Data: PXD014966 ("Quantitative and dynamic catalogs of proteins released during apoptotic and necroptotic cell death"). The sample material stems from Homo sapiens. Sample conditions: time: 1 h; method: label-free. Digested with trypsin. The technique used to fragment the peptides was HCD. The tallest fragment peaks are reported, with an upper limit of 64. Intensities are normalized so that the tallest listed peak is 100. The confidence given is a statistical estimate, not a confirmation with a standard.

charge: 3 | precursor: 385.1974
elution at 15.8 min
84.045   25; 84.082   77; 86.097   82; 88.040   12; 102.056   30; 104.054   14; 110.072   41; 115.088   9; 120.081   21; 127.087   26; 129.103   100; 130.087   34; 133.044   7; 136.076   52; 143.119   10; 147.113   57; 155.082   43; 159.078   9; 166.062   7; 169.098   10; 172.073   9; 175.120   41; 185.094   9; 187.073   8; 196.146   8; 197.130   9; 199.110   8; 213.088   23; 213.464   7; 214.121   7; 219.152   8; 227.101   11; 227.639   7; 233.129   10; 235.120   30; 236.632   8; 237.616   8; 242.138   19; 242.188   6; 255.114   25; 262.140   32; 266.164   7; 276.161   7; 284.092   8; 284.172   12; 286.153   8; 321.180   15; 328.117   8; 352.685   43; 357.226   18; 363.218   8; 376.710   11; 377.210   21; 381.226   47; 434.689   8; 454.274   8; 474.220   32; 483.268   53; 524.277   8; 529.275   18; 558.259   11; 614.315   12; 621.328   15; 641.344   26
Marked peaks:
- 84.045: E-18 immonium
- 84.082: K-17 immonium
- 86.097: L/I immonium
- 88.040: D immonium
- 102.056: E immonium
- 129.103: y1-18
- 130.087: y1-17
- 147.113: y1
- 227.639: b4(2+)
- 237.616: y4(2+)
- 242.188: b2
- 262.140: y2
- 276.161: b5(2+)
- 328.117: internal-PDD
- 454.274: b4
- 474.220: y4
Plausible peptides:
#1 LKPDPEPDDK: 98%
Formula: C50H80N12O19
Precursor mass error: +3.5 ppm
Share of listed intensity explained: 38%
Stretches of unproven order: L1-K2, P3-D4, P7-D8